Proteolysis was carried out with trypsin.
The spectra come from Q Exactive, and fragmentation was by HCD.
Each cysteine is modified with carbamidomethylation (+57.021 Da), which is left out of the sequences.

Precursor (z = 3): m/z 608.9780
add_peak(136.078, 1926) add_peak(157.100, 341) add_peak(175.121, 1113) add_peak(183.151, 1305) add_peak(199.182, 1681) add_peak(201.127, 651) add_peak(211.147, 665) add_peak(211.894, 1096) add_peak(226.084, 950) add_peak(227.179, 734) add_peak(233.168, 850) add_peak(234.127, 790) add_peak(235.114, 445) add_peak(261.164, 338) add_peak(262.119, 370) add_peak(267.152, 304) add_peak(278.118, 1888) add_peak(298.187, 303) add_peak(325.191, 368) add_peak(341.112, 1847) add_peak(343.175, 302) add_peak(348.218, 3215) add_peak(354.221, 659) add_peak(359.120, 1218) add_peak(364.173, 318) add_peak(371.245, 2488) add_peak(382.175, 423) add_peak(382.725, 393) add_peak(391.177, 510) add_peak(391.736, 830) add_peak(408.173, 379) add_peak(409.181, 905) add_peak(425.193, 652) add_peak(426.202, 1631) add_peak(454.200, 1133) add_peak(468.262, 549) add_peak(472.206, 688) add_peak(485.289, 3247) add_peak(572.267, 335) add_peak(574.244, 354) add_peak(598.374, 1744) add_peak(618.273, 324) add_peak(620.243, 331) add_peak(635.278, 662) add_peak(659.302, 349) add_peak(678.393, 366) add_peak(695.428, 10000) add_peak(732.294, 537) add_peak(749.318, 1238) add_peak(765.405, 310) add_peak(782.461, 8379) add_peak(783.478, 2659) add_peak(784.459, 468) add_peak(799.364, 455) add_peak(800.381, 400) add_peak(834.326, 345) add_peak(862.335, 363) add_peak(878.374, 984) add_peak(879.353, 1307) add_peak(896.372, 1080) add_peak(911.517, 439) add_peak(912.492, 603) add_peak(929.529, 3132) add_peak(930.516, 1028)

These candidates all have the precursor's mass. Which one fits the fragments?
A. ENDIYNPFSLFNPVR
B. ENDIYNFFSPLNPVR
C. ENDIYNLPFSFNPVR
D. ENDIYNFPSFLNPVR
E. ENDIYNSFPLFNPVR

ENDIYNFFSPLNPVR, choice B. Matched b and y ions by option: 7 for A, 13 for B, 7 for C, 10 for D and 7 for E.

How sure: 0.99
Peak identities:
136.078  imm. Y
175.121  y1
183.151  PL-28 internal
211.147  PL internal
226.084  b2-18
278.118  YN internal
325.191  PLN internal
341.112  b3-18
348.218  y6^2+
354.221  y3-17
359.120  b3
371.245  y3
382.725  y7-18^2+
391.736  y7^2+
454.200  b4-18
468.262  y4-17
472.206  b4
485.289  y4
598.374  y5
635.278  b5
678.393  y6-17
695.428  y6
732.294  b6-17
749.318  b6
782.461  y7
878.374  b7-18
879.353  b7-17
911.517  y8-18
929.529  y8